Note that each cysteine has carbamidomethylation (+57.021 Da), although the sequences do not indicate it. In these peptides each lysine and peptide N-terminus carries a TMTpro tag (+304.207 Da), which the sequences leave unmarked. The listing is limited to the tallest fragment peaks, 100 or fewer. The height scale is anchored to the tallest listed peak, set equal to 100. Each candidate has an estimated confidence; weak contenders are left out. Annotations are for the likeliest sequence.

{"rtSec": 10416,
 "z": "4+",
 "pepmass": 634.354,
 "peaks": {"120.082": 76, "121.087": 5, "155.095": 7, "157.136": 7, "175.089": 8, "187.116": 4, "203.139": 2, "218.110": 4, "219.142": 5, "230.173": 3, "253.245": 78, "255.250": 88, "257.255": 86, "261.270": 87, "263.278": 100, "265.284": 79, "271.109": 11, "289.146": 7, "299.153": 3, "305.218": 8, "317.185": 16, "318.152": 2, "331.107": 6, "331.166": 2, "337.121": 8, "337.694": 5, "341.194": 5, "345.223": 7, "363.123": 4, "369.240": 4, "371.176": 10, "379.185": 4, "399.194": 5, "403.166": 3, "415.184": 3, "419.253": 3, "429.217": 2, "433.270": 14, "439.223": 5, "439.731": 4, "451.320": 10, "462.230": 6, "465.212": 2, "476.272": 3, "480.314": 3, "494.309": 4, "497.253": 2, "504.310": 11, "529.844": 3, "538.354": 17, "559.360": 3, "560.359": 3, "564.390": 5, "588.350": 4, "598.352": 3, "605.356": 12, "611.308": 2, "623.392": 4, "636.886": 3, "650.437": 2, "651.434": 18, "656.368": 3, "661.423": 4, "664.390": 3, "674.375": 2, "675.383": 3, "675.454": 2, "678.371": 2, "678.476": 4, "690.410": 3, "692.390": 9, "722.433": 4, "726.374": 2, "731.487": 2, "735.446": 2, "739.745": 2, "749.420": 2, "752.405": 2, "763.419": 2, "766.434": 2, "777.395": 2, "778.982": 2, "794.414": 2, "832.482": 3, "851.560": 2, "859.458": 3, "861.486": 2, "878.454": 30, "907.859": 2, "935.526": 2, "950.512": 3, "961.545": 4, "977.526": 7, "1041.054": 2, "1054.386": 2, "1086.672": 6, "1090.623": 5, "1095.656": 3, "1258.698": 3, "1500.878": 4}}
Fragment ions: 451.320 [y1], 538.354 [y2], 651.434 [y3], 851.560 [y5], 433.270 [b2], 504.310 [b3], 605.356 [b4], 692.390 [b5], 878.454 [b7], 977.526 [b8], 1090.623 [b9], 1095.656 [y7-NH3], 674.375 [b5-H2O], 664.390 [a5], 120.082 [immonium F], 121.087 [immonium F 13C]
ID: AGATSEGVLANFFNSLLSK 0.99
PTMs: only the fixed ones
Backbone bonds with an ion: 11 of 18
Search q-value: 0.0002
Observed mass: 2533.387 Da

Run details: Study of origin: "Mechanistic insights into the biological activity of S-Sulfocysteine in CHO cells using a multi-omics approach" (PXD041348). The sample was sourced from Cricetulus griseus. Peptides were generated by digestion with trypsin. Tandem mass spectra were obtained on timsTOF Pro.